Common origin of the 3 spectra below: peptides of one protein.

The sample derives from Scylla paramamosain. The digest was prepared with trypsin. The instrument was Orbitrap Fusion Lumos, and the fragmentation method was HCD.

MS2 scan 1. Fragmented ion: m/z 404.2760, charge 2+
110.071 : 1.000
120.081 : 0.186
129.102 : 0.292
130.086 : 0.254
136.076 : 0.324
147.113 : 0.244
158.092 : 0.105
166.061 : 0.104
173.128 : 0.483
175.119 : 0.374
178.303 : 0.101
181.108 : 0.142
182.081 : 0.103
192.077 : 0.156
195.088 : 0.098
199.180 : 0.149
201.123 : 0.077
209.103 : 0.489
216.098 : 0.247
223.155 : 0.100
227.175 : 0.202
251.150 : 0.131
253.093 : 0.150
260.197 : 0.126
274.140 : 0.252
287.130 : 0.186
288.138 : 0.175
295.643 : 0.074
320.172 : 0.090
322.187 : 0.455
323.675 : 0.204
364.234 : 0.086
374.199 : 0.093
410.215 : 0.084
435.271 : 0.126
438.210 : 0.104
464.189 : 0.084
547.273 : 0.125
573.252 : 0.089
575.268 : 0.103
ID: AHIILLK
Chance of being right: 0.98
Peak identities:
110.071,imm(H)
129.102,y1-18
130.086,y1-17
147.113,y1
181.108,a2
209.103,b2
260.197,y2
322.187,b3
364.234,int. HII
435.271,b4

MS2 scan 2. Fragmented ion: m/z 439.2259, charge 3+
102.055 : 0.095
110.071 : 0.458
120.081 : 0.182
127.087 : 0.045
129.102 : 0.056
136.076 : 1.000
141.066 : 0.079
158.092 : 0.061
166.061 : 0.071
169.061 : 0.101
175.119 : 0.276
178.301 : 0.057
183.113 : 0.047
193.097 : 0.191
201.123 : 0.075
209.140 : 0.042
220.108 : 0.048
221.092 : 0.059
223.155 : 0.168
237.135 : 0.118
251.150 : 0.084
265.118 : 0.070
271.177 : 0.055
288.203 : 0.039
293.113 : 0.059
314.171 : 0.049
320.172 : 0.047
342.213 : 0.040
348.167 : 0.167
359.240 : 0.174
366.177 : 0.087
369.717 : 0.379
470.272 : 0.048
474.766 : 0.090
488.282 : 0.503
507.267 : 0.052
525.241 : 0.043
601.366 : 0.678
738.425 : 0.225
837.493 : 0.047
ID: EGYEVHIEALR
Chance of being right: 0.99
Peak identities:
102.055,a1
110.071,imm(H)
136.076,imm(Y)
158.092,y1-17
169.061,b2-18
175.119,y1
193.097,int. GY-28
209.140,int. VH-28
221.092,int. GY
223.155,int. HI-28
237.135,int. VH
251.150,int. HI
265.118,int. YE-28
271.177,y2-17
288.203,y2
293.113,int. YE
314.171,int. IEA
342.213,y3-17
348.167,int. EVH-18
359.240,y3
366.177,int. EVH
369.717,y6^2
470.272,y4-18
474.766,y8-18^2
488.282,y4
601.366,y5
738.425,y6
837.493,y7

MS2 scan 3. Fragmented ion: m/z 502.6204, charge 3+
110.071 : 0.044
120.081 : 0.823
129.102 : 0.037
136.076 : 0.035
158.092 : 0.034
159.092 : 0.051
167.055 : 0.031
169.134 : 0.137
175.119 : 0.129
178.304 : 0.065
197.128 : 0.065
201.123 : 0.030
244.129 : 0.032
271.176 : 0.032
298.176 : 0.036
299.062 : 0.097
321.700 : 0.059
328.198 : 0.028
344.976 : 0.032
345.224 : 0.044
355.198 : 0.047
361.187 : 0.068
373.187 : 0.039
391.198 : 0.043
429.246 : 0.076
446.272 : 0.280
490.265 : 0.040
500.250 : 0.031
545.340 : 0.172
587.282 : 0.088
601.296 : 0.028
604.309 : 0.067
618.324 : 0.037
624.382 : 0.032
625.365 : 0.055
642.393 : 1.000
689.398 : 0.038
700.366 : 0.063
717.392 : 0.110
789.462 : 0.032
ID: DKFVNLFPVTGLR
Chance of being right: 0.99
Peak identities:
120.081,imm(F)
158.092,y1-17
169.134,int. PV-28
175.119,y1
197.128,int. PV
201.123,int. VT
244.129,b2
271.176,y2-17
298.176,int. PVT
321.700,y6^2
328.198,y3-17
345.224,y3
355.198,int. PVTG
361.187,int. FVN
373.187,b3-18
391.198,b3
429.246,y4-17
446.272,y4
490.265,b4
545.340,y5
587.282,b5-17
604.309,b5
624.382,y6-18
625.365,y6-17
642.393,y6
689.398,a6
700.366,b6-17
717.392,b6
789.462,y7

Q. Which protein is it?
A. Laminin subunit alpha (O3P69_010835, A0AAW0TGI6).